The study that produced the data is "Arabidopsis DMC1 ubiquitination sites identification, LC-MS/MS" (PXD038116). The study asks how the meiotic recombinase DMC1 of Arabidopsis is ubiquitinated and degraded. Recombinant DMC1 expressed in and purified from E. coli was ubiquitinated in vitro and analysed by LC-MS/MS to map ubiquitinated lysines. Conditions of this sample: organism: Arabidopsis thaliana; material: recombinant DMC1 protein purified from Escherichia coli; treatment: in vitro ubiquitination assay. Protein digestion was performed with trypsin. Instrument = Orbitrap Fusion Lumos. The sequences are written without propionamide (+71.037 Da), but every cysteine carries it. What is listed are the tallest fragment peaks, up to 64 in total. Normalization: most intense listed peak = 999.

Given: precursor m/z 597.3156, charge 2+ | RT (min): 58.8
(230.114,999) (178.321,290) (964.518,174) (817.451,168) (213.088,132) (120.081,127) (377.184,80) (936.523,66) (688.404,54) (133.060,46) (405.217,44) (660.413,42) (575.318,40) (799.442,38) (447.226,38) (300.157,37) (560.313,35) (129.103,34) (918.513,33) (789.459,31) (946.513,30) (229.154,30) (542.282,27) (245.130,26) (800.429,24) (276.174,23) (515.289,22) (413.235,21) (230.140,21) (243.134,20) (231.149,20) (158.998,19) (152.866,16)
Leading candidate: KFELGLEFPN
Reliability: very high
Formula: C57H84N12O16
Calculated mass: 1192.6128 Da
Precursor error: +3.2 ppm
Explained intensity: 80%
Backbone bonds with an ion: 7 of 9
Precursor neutral mass: 1192.617 Da
Specificity: one end was not made by the enzyme
Explained peaks:
230.114 → y2
964.518 → b8
817.451 → b7
213.088 → y2-NH3
120.081 → immonium F
377.184 → y3
936.523 → a8
688.404 → b6
133.060 → y1
405.217 → b3
660.413 → a6
575.318 → b5
799.442 → b7-H2O
447.226 → int. FELG
300.157 → int. ELG
789.459 → a7
946.513 → b8-H2O
245.130 → int. FP
800.429 → b7-NH3
276.174 → b2
243.134 → int. EL